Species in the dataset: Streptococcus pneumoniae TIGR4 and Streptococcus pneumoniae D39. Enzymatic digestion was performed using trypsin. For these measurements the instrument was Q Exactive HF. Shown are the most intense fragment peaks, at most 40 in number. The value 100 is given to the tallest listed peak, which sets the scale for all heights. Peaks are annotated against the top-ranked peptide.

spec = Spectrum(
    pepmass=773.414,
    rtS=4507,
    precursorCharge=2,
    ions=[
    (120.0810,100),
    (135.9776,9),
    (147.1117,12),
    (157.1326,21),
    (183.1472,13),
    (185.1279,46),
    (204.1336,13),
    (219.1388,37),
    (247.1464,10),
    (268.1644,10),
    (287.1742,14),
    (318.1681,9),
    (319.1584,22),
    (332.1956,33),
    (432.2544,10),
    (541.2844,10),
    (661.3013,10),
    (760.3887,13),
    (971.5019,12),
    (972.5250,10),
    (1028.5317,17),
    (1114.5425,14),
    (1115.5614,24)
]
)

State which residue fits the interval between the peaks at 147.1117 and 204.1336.
Between the peaks lies a gap of 57.0219, matching glycine (G), for which the residue mass is 57.0215.

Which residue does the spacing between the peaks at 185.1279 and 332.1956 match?
The gap comes to 147.0677. The residue that fits is phenylalanine (F), residue mass 147.0684.

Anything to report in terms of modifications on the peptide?
Yes, the following: deamidation on N13.

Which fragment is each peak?
120.08 -> F immonium, 147.11 -> y1, 157.13 -> a2, 185.13 -> b2, 204.13 -> y2, 268.16 -> internal-GPL, 319.16 -> y3, 332.20 -> b3, 971.50 -> y9, 1028.53 -> y10, 1115.56 -> y11

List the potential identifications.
{"IAFVSGPLVDDIN(deam)GK": 0.90}